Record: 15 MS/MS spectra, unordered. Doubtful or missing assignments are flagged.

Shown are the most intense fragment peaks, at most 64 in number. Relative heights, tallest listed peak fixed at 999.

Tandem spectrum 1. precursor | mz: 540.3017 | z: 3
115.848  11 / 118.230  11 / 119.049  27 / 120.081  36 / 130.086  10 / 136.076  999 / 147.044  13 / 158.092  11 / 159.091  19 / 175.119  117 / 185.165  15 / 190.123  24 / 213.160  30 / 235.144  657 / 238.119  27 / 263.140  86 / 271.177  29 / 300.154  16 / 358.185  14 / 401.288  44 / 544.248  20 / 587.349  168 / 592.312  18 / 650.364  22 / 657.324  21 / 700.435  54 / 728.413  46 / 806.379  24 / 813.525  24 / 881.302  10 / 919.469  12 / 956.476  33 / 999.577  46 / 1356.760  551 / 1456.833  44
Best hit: YVGSGRGELIGEILR - confident
Calculated monoisotopic mass: 1617.8839 Da
Organism: Brachypodium distachyon
Observed mass: 1617.883 Da
Ions assigned:
136.076,Y immonium
158.092,y1-NH3
175.119,y1
235.144,a2
263.140,b2
271.177,y2-NH3
300.154,int. GEL
358.185,int. GSGR
401.288,y3
587.349,y5
650.364,y12 2+
700.435,y6
728.413,y14 2+
806.379,b8
813.525,y7
919.469,b9
999.577,y9
1356.760,y13

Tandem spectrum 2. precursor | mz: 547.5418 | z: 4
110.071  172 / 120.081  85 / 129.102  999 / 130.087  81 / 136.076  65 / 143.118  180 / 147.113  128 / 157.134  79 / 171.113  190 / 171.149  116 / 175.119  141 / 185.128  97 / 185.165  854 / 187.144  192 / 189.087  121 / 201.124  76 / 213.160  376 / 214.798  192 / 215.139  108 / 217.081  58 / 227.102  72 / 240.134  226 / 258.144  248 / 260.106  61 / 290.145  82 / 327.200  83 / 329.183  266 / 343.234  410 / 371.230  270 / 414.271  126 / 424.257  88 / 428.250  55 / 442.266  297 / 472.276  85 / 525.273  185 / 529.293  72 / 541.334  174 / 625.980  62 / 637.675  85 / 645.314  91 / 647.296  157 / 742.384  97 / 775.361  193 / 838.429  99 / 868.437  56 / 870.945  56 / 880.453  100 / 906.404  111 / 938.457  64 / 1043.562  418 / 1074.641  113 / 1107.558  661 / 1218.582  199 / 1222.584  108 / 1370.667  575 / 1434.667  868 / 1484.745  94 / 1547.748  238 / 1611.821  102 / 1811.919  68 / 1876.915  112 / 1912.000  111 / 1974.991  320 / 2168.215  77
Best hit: IVVAEKLPDDHRHQNLM[Oxidation]R - fairly confident
Calculated monoisotopic mass: 2186.1379 Da
Organism: Brachypodium distachyon
Observed mass: 2186.138 Da
Ions assigned:
110.071,H immonium
175.119,y1
185.165,a2
213.160,b2
329.183,int. AEK
371.230,int. EKL
428.250,int. VAEK
442.266,int. AEKL
625.980,y15 3+
838.429,y13 2+
938.457,y15 2+
1043.562,y8-CH4SO
1107.558,y8
1222.584,y9
1370.667,y11-CH4SO
1434.667,y11
1547.748,y12
1811.919,y15-CH4SO
1974.991,y16

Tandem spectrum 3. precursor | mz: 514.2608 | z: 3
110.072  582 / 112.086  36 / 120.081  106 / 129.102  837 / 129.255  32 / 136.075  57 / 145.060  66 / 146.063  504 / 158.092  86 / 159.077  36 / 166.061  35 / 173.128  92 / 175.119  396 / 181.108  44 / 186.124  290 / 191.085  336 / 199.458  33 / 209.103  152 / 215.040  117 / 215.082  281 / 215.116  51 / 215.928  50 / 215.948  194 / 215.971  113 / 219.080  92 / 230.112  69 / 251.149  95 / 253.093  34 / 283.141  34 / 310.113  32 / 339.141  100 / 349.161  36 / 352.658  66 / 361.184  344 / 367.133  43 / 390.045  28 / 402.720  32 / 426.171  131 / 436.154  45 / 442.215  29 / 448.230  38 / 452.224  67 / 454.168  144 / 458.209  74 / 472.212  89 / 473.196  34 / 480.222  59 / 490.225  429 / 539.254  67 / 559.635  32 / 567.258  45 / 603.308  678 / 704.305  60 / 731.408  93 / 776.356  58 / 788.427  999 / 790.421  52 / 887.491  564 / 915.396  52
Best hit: not identified
Observed mass: 1539.761 Da

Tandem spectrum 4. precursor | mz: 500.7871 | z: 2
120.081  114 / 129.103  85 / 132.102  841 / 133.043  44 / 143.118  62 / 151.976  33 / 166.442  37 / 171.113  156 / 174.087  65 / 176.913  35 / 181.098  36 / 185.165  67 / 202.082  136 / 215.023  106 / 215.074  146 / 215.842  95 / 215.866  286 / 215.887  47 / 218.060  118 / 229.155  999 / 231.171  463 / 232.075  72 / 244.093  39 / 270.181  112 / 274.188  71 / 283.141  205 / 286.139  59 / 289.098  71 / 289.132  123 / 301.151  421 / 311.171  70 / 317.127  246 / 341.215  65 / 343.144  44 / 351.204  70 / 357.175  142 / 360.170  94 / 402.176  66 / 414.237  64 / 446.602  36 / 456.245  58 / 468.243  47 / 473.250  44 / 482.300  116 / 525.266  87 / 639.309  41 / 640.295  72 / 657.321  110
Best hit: NSVIADGLVI - fairly confident
Calculated monoisotopic mass: 999.5601 Da
Organism: Brachypodium distachyon
Observed mass: 999.560 Da
Ions assigned:
132.102,y1
174.087,a2
202.082,b2
231.171,y2
244.093,int. ADG
270.181,int. GLV
283.141,b3-H2O
286.139,int. DGL
301.151,b3
357.175,int. IADG
414.237,b4
468.243,b5-NH3
639.309,b7-H2O
640.295,b7-NH3
657.321,b7

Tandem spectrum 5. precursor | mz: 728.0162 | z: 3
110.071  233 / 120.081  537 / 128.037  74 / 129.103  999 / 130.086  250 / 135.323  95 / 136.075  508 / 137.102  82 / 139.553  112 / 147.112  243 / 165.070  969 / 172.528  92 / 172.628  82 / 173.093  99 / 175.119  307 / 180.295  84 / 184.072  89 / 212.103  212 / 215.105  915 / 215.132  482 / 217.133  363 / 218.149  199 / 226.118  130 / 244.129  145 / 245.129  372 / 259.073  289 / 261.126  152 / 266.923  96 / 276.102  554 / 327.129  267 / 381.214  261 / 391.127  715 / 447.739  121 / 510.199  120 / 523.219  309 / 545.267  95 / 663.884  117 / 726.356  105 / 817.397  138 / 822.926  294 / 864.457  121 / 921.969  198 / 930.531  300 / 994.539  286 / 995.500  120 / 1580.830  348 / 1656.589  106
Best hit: M[Oxidation]QDFPFYDKPM[Oxidation]KIQYAK - fairly confident
Calculated monoisotopic mass: 2181.0275 Da
Organism: Brachypodium distachyon
Observed mass: 2181.027 Da
Ions assigned:
120.081,F immonium
129.103,y1-H2O
130.086,y1-NH3
136.075,Y immonium
147.112,y1
212.103,b2-CH4SO
218.149,y2
259.073,b2-NH3
276.102,b2
327.129,b3-CH4SO
381.214,y3
391.127,b3
523.219,int. PFYD
822.926,y13 2+
994.539,y8

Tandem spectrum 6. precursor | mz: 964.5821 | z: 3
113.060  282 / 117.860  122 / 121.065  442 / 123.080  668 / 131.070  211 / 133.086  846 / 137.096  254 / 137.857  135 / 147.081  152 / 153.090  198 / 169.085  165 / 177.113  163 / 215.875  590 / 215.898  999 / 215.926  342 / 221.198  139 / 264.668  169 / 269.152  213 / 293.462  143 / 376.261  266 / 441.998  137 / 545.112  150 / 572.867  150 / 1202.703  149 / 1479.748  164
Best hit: unassigned
Observed mass: 2890.724 Da

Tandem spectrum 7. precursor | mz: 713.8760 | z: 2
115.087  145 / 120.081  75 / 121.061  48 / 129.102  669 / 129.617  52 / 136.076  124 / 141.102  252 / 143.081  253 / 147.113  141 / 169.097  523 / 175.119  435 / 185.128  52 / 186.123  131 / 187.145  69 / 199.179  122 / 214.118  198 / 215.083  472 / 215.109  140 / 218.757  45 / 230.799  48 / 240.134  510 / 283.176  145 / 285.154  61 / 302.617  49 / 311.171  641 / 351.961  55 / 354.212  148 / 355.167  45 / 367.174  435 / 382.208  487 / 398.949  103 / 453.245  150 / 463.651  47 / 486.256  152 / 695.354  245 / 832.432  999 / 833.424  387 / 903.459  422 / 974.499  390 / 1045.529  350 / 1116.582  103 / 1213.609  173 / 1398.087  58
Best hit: AAAPAASFAQTPAPR - doubtful; else AAAPASAFAQTPAPR - doubtful
The peaks leave doubt about the order of one residue pair.
Observed mass: 1425.737 Da
Ions assigned for the first candidate:
115.087,a2
120.081,F immonium
143.081,b2
175.119,y1
186.123,a3
214.118,b3
240.134,int. AAP
283.176,a4
311.171,b4
354.212,a5
382.208,b5
453.245,b6
974.499,y9
1045.529,y10
1116.582,y11
1213.609,y12

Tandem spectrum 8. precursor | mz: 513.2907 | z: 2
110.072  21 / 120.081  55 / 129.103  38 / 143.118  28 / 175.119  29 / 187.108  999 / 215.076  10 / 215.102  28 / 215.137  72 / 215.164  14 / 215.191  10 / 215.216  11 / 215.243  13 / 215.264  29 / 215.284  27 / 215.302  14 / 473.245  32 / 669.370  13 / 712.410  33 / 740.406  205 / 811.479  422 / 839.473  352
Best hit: TSQRPVAVPA - leaning
Observed mass: 1024.567 Da
Ions assigned:
187.108,y2
473.245,b4
669.370,b6
712.410,a7
740.406,b7
811.479,a8
839.473,b8

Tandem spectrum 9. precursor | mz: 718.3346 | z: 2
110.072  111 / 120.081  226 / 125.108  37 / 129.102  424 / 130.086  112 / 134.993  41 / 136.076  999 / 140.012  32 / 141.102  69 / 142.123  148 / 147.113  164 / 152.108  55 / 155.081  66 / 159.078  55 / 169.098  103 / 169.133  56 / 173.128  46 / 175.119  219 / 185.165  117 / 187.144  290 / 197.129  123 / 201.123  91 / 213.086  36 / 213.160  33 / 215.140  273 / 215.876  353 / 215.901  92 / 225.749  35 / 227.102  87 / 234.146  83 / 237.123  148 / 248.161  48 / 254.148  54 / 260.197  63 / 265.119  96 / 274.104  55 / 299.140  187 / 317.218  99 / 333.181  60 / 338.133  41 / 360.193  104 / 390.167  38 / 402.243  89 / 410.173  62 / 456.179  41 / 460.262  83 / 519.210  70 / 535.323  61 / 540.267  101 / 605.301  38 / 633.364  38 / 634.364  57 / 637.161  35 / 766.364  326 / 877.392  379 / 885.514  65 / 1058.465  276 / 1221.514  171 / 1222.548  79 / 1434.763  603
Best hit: no confident match
Observed mass: 1434.655 Da

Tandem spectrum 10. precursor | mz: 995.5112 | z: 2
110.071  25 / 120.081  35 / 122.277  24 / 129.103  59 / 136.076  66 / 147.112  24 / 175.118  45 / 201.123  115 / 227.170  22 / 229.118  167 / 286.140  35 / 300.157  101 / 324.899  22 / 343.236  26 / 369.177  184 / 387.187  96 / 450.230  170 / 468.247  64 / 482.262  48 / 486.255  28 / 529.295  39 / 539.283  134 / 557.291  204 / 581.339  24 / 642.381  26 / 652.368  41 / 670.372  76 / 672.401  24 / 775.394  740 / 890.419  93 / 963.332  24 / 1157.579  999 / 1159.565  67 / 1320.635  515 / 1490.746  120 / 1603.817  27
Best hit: no peptide assigned
Observed mass: 1989.008 Da

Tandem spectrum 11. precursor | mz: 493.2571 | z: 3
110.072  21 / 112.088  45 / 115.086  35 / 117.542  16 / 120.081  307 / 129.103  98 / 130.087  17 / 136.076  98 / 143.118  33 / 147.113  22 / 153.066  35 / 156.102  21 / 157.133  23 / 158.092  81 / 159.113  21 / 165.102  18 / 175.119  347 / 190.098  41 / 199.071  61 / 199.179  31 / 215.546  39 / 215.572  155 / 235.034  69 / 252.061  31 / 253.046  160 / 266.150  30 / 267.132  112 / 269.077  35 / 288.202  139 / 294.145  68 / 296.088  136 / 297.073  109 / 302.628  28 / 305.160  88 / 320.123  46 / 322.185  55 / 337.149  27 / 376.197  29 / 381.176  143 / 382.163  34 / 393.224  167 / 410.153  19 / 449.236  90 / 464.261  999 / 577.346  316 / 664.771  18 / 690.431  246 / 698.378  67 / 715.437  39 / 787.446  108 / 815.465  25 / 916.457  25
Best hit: no reliable match
Observed mass: 1476.749 Da

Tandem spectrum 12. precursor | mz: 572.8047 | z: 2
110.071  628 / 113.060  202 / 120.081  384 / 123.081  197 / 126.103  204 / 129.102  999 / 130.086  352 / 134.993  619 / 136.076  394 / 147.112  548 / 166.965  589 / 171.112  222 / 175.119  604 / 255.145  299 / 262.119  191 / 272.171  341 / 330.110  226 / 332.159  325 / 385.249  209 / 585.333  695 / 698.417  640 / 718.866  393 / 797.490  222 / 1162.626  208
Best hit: no reliable match
Observed mass: 1143.595 Da

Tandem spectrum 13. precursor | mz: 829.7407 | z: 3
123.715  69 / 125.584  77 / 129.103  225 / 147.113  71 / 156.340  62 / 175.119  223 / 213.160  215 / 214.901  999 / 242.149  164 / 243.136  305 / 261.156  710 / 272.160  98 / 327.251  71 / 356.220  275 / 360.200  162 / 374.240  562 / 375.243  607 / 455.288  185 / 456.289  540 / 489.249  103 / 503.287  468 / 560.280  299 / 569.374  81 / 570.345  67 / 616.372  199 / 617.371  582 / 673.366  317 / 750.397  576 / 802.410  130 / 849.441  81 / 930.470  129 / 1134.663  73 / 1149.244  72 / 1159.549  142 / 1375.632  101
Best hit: no reliable match
Observed mass: 2486.200 Da

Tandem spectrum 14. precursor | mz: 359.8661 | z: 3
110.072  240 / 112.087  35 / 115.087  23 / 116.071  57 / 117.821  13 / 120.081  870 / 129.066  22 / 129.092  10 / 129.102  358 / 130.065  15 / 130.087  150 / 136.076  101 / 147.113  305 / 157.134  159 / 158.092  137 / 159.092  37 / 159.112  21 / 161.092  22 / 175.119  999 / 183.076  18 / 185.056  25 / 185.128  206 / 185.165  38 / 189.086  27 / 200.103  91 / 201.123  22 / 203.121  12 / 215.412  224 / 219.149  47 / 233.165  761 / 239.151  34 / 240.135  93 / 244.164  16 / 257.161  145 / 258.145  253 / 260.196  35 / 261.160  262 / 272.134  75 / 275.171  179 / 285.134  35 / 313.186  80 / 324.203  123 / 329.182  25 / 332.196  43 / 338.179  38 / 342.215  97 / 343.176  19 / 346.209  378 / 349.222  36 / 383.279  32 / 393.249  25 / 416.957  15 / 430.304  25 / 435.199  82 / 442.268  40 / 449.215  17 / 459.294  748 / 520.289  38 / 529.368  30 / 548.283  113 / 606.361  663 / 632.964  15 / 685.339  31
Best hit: no reliable match
Observed mass: 1076.576 Da

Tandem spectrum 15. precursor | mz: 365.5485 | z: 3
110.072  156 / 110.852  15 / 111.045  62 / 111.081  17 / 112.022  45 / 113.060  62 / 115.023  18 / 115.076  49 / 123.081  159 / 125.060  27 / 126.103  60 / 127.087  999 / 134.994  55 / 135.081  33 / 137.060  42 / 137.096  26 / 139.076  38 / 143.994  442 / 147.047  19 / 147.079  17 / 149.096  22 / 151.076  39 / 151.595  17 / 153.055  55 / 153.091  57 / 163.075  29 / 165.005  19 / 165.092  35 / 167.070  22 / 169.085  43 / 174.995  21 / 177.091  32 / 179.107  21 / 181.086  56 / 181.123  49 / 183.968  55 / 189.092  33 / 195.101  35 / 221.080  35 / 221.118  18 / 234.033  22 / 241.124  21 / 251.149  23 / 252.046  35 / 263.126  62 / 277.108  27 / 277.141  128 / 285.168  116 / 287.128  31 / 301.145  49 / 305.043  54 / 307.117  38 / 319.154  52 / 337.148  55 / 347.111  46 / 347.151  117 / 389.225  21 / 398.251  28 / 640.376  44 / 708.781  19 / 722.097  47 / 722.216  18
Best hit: RAGLELHLSV - tentative
Observed mass: 1093.624 Da
Ions assigned:
110.072,H immonium
285.168,b3
389.225,b7 2+
398.251,b4
640.376,b6

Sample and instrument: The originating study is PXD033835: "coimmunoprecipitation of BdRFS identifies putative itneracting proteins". Taxonomy: Brachypodium distachyon. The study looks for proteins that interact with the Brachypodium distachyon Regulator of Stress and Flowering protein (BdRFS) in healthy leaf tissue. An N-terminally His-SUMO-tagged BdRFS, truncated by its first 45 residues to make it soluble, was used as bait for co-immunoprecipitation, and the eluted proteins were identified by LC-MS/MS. Co-IP eluates run briefly on 12.5% SDS-PAGE, excised as single band, reduced, alkylated, in-gel trypsin digested; nanoLC on C18 PepMap 25 cm, 30 min gradient; Q Exactive HF-X top-15 DDA with HCD. Peptides were produced with trypsin as the protease. Fragment m/z values are singly charged equivalents where a charge could be assigned, and as recorded otherwise.